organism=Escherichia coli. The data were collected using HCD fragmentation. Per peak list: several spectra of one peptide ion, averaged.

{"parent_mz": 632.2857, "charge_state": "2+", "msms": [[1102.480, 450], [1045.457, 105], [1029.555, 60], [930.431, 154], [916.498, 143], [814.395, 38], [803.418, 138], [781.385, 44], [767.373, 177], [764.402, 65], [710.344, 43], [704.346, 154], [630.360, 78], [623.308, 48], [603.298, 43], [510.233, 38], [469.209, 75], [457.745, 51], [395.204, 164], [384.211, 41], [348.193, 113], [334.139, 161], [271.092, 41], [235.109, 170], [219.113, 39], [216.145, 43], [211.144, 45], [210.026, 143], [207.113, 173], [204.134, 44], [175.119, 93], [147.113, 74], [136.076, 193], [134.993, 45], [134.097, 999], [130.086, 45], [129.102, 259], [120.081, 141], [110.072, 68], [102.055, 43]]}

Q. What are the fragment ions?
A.
120.081 imm(F)
134.097 a1
136.076 imm(Y)
175.119 y1
219.113 b2
334.139 b3
395.204 y3
510.233 y4
623.308 y5
710.344 y6
767.373 y7
930.431 y8
1045.457 y9
1102.480 y10

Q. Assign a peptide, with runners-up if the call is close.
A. {"(me)-FGDYGSIDYGR": 0.99}

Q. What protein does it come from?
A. Putative outer membrane porin protein NmpC (nmpC, P21420), residues 107 to 117.

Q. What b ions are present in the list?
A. b2 and b3.